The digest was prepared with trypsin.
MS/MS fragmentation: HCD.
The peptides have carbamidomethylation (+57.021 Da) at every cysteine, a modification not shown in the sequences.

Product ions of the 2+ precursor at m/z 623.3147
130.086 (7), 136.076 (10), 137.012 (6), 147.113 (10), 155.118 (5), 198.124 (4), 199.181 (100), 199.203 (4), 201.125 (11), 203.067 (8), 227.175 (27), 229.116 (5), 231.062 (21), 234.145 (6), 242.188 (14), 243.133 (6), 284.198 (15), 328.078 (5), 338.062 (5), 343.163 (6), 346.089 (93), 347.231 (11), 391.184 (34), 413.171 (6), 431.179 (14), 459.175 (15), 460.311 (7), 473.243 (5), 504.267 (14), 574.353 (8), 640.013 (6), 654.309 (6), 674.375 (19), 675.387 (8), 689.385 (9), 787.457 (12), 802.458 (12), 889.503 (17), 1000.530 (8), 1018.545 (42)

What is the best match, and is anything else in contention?
DDDIIGIIKDE
How sure: almost certain
Not ruled out: nothing close

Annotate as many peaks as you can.
391.184,y3+
504.267,y4+
674.375,y6+
787.457,y7+
231.062,b2+
346.089,b3+
459.175,b4+
328.078,b3-H2O+
203.067,a2+
431.179,a4+
284.198,internal-IIG

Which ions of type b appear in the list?
b2, b3 and b4.

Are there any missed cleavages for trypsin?
1, after K9.

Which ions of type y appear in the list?
y3, y4, y6 and y7.

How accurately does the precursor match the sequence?
The computed m/z is 623.3141; the error is therefore +1.0 ppm.